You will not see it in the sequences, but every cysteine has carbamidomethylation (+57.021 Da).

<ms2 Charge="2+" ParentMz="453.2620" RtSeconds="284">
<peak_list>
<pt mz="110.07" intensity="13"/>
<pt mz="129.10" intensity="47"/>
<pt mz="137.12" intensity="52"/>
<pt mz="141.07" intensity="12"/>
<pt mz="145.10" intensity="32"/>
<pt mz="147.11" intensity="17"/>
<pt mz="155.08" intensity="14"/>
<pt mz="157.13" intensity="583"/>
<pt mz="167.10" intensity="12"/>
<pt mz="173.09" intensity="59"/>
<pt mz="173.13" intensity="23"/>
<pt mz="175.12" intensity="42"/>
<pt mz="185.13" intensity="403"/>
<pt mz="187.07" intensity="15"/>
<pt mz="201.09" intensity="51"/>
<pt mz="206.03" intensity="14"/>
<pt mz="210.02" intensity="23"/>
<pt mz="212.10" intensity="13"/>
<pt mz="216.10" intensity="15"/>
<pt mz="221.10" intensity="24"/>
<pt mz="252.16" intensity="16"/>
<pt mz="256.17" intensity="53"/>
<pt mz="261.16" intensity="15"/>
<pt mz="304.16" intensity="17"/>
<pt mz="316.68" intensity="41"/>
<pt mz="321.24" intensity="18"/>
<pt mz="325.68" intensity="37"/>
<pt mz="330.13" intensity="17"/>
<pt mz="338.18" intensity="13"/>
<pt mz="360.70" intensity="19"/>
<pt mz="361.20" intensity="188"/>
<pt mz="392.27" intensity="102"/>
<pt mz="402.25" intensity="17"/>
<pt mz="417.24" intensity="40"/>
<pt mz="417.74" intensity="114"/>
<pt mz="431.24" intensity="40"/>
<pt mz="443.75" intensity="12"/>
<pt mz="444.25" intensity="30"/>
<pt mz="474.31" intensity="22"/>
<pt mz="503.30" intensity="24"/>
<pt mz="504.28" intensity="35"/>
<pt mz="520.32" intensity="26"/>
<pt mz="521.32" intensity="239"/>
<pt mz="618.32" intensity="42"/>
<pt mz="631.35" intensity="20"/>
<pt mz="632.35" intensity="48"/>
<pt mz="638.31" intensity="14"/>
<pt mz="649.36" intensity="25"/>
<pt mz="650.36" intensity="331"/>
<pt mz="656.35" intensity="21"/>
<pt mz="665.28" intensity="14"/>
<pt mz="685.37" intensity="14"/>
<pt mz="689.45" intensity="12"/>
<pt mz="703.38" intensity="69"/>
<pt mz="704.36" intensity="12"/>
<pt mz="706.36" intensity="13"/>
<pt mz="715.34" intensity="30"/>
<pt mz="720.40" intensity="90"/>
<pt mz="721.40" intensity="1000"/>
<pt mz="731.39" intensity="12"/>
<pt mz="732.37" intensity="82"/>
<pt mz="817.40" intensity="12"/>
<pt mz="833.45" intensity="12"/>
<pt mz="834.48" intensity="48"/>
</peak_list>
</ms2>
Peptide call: ALAEEAK[Label:13C(6)15N(2)]R[Label:13C(6)15N(4)]
Chance of being right: 99%
Modified residues: a heavy SILAC label on K7 and a heavy SILAC label on R8; Theoretical neutral mass: 904.5097 Da; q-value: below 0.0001; Organism: Homo sapiens; Neutral mass: 904.509 Da; Stretches of unproven order: none
Labelled peaks: {"721.40": "b7", "157.13": "a2", "185.13": "b2", "650.36": "y5", "521.32": "y4", "361.20": "b7^2+", "417.74": "y7^2+", "392.27": "y3", "703.38": "b7-H2O", "173.09": "AE-CO internal", "256.17": "b3", "201.09": "AE internal", "632.35": "y5-H2O", "834.48": "y7", "316.68": "y5-H2O^2+", "325.68": "y5^2+", "444.25": "parent-H2O^2+", "503.30": "y4-H2O", "321.24": "y2", "330.13": "AEE internal", "252.16": "y4-H2O^2+", "261.16": "y4^2+"}

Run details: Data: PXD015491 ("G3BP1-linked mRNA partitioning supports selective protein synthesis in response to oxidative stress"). The sample was obtained from Homo sapiens. The sample: strain: PC-3; material: cells; extract: streptavidin pull-down of APEX-biotinylated proteins; silac mix: light empty-vector APEX control and heavy APEX-G3BP1. Protease used: trypsin. Acquisition details: instrument Orbitrap Fusion Lumos, fragmentation HCD.